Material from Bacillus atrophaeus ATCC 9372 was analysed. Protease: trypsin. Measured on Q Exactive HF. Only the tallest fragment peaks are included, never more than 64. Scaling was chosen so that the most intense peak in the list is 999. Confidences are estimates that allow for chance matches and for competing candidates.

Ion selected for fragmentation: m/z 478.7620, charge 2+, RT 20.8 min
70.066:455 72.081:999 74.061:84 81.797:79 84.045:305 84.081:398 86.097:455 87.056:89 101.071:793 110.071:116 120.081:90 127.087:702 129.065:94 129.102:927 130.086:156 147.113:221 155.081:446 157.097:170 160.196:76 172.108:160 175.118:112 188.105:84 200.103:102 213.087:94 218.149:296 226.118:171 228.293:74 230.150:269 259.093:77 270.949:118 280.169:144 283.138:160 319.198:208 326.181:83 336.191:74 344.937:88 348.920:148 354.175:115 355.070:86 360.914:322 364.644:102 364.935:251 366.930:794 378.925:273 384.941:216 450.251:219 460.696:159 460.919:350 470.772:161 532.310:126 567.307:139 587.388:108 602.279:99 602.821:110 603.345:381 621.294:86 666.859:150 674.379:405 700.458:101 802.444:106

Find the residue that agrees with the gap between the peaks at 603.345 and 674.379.
The gap equals 71.034 and corresponds to alanine (A), which has a residue mass of 71.037.

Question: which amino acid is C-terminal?
Alanine [A].

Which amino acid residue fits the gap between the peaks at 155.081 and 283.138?
Difference 128.057, in line with glutamine (Q) (residue mass 128.059).

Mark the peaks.
218.149,y2 +KA
319.198,y3 +T
532.310,y5 +NV
603.345,y6 +A
674.379,y7 +A
802.444,y8 +Q
450.251,y9^2+ +P
155.081,b2 +GP
283.138,b3 +Q
354.175,b4 +A
621.294,b7-17
127.087,a2
326.181,a4
70.066,P immonium
72.081,V immonium
74.061,T immonium
84.045,Q-17 immonium
84.081,K-17 immonium
87.056,N immonium
101.071,Q immonium

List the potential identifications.
GPQAANVTKA (0.99)

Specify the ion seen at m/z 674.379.
You are looking at y7 at m/z 674.379, which corresponds to the last 7 residues (AANVTKA), charge 1+.

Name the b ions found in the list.
b2, b3 and b4.

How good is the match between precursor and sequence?
Calculation gives m/z 478.7616, hence an error of +0.8 ppm.

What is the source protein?
CspB (BATR1942_02145, A0ABN3Z6G6), residues 57 to 66.